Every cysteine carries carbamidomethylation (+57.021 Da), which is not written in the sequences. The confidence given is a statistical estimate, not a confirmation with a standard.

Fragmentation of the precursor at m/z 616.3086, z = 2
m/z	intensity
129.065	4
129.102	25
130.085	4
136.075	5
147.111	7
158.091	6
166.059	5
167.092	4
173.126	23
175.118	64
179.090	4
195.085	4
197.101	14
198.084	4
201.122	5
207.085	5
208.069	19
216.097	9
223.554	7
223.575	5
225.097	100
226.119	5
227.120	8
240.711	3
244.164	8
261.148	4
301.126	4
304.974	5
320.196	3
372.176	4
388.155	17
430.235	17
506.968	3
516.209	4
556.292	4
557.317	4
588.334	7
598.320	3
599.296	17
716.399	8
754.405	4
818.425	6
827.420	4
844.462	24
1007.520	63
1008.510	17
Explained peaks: 175.118 (y1); 716.399 (y6); 844.462 (y7); 1007.520 (y8); 225.097 (b2); 388.155 (b3); 158.091 (y1-17); 207.085 (b2-18); 197.101 (a2); 173.126 (int(SL-28)); 198.084 (int(QS-18)); 201.122 (int(SL)); 216.097 (int(QS)); 301.126 (int(HY)); 136.075 (immonium Y)
Assignment: SHYQQSLNVR, 0.90
Modifications: none | Precursor mass error: -6.4 ppm | Matched intensity: 62% | Source protein: Glutamine and serine-rich protein 1 (Qser1, A0A338P6K9) | Residues: 942-951 | Taxon: Mus musculus

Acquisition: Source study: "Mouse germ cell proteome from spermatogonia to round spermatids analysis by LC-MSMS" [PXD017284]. The sample was prepared from Mus musculus. Recorded for this sample: material: male germ cells; fraction: fraction 3. enzyme=trypsin. The measurements used Q Exactive HF as the mass spectrometer and HCD for fragmentation.